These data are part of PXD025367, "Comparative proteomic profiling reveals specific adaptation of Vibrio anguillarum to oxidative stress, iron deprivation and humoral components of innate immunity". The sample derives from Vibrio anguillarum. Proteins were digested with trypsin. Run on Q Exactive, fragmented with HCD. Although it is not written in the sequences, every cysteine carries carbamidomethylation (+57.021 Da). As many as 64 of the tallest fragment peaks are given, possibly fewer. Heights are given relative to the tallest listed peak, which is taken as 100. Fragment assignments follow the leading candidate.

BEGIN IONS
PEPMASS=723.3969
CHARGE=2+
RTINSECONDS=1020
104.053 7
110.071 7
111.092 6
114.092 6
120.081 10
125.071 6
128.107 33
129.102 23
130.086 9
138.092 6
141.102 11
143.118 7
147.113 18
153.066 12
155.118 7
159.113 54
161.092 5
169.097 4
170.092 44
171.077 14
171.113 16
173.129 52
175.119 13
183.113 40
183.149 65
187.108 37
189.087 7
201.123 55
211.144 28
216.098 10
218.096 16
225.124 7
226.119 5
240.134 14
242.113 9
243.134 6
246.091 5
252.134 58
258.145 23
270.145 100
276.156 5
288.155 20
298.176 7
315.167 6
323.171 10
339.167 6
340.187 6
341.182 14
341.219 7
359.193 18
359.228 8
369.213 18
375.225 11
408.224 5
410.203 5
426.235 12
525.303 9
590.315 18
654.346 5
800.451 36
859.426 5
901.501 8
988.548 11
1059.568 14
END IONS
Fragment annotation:
- y1+ +K, 147.113
- y2+ +E, 276.156
- y3+ +V, 375.225
- y5+ +SQ, 590.315
- y7+ +PI, 800.451
- y8+ +T, 901.501
- y10+ +AS, 1059.568
- b2+ +VT, 201.123
- b3+ +S, 288.155
- y1-H2O+, 129.102
- y1-NH3+, 130.086
- y2-H2O+, 258.145
- b2-H2O+, 183.113
- b3-H2O+, 270.145
- b4-H2O+, 369.213
- a2+, 173.129
- internal PIS, 298.176
- internal SQV, 315.167
- internal TSVA, 359.193
- internal PISQ, 426.235
- internal PISQV, 525.303
- internal PISQVE, 654.346
Proposed peptides:
1) VTSVASTPISQVEK [almost certain, 99%]
PTMs: none
Molecular formula: C62H108N16O23
Mass error: +1.3 ppm
Matched intensity: 45%
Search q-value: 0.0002
Precursor neutral mass: 1444.779 Da
Stretches of unproven order: V1-T2, A5-S6, P8-I9, S10-Q11